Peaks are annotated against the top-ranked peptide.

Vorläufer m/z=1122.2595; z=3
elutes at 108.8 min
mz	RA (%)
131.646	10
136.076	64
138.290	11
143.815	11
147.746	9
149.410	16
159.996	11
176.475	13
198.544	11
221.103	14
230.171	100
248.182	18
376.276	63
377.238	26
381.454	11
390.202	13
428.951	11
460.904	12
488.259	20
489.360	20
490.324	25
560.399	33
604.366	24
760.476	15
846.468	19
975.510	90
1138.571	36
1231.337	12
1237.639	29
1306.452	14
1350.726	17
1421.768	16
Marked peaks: y1 (376.276), y2 (489.360), y3 (560.399), y5 (760.476), b1 (377.238), b2 (490.324), b3 (604.366), b5 (846.468), b6 (975.510), b7 (1138.571), b8 (1237.639), b9 (1350.726), b10 (1421.768), immonium Y (136.076), cleaved tag (230.171)
Assignment: [+229.1629]-FLNNQEYVLAHTEM[+15.9949]PTTLEGAEAAIK[+229.1629]
Confidence: 80%
Runners-up: [+229.1629]-FLNNQEYVLAHTEMP[+15.9949]TTLEGAEAAIK[+229.1629] [15%]
Too few site-determining ions to place the modification firmly.
Protein's organism: Mus musculus

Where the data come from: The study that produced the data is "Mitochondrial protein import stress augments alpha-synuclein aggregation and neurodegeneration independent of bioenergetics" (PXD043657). This sample is of Mus musculus origin. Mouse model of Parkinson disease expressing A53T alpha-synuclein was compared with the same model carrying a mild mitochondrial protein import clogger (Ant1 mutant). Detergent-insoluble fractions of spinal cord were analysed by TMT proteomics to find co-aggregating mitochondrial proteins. Conditions of this sample: material: spinal cord, Triton X-100 insoluble fraction; extract: 0.5% Triton X-100 insoluble fraction. Enzyme: trypsin. The instrument used was Orbitrap Fusion Lumos.